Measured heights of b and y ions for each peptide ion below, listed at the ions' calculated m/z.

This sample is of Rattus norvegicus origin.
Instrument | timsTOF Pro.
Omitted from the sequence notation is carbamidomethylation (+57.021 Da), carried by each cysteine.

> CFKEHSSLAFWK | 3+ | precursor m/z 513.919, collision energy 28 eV
333.192 743 y2
351.655 639 b5++
480.261 559 y3
488.256 839 y8++
530.748 815 b9++
551.298 663 y4
565.244 448 b4
616.825 456 y10++
664.382 480 y5
690.359 576 y11++
697.322 999 b11++
702.303 527 b5
751.414 200 y6
789.335 527 b6
838.446 424 y7
1060.488 480 b9
1207.556 655 b10

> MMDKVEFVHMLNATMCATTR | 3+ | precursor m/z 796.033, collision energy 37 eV
263.088 999 b2
276.167 475 y2
378.115 434 b3
506.210 229 b4
559.262 631 b9++
605.279 336 b5
608.282 598 y5
624.782 860 b10++
681.324 540 b11++
703.820 647 y12++
734.321 295 b6
738.346 483 b12++
739.323 606 y6
753.355 360 y13++
773.864 679 b13++
824.388 385 b14++
826.889 393 y14++
840.370 164 y7
881.390 500 b7
891.410 524 y15++
911.407 540 y8
940.944 508 y16++
980.458 188 b8
1004.992 418 y17++
1025.450 483 y9
1062.505 524 y18++
1117.517 82 b9
1128.026 704 y19++
1138.534 328 y10
1269.575 778 y11

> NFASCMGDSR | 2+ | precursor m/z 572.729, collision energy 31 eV
262.119 704 b2
262.151 511 y2
333.156 290 b3
377.178 51 y3
420.188 437 b4
434.199 230 y4
565.240 382 y5
580.218 387 b5
725.271 387 y6
812.303 999 y7
883.307 309 b8
883.340 714 y8

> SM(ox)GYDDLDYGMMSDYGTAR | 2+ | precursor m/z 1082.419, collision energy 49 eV
404.225 904 y4
455.159 773 b4
567.289 392 y5
682.315 500 y6
685.213 155 b6
769.348 773 y7
798.297 238 b7
900.388 523 y8
913.324 666 b8
1031.428 666 y9
1076.388 464 b9
1251.513 464 y11
1366.540 606 y12
1395.490 999 b12

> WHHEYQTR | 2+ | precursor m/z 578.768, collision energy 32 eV
324.146 999 b2
404.225 704 y3
461.204 95 b3
567.289 662 y4
590.247 294 b4
696.331 799 y5
833.390 936 y6
970.449 452 y7

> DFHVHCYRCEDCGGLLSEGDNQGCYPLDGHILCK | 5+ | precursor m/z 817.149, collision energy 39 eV
420.228 358 y3
526.781 820 y9++
533.312 330 y4
716.839 961 y12++
842.419 94 y7
897.333 471 b14++
923.914 594 y16++
953.875 999 b15++
1031.952 292 y18++
1052.556 302 y9

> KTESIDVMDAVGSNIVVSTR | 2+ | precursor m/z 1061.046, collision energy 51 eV
359.193 437 b3
446.225 523 b4
462.267 679 y4
559.309 944 b5
561.336 570 y5
674.336 484 b6
674.420 203 y6
773.404 445 b7
788.462 250 y7
875.495 999 y8
904.444 304 b8
932.516 562 y9
1019.471 70 b9
1031.584 414 y10
1102.621 172 y11
1189.577 164 b11
1217.648 336 y12
1348.689 351 y13
1447.757 414 y14
1560.757 437 b15

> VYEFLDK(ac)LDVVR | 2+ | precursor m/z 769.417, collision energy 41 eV
263.139 486 b2
274.187 683 y2
373.256 572 y3
392.182 717 b3
488.283 821 y4
539.250 513 b4
601.367 821 y5
652.334 184 b5
767.361 342 b6
771.472 500 y6
886.499 624 y7
937.467 388 b7
999.583 999 y8
1050.551 217 b8
1146.652 526 y9
1275.694 361 y10
1438.758 414 y11

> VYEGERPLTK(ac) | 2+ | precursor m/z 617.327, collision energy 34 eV
263.139 999 b2
290.171 579 y2
403.255 714 y3
500.308 819 y4
656.409 436 y5
734.347 563 b6
785.452 511 y6
842.473 736 y7
944.484 383 b8
971.516 969 y8
1045.531 270 b9
1134.579 503 y9

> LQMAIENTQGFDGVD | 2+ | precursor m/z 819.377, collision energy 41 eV
233.113 979 y2
373.190 603 b3
405.162 237 y4
444.228 722 b4
557.312 999 b5
609.251 692 y6
686.354 524 b6
737.310 198 y7
901.445 583 b8
952.401 455 y9
1029.503 524 b9
1081.443 583 y10
1348.620 455 b12
1405.642 109 b13

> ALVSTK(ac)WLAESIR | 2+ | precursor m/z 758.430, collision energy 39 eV
284.197 384 b3
288.203 205 y2
371.229 226 b4
375.235 371 y3
472.277 329 b5
504.278 269 y4
575.315 999 y5
642.382 406 b6
688.399 529 y6
828.461 85 b7
874.478 662 y7
941.545 77 b8
1044.584 491 y8
1141.625 196 b10
1145.631 248 y9
1232.663 192 y10
1331.732 192 y11

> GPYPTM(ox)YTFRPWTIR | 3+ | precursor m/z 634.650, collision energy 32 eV
318.145 293 b3
672.383 309 y5
693.853 366 y10++
744.377 278 y11++
792.903 381 y12++
874.435 999 y13++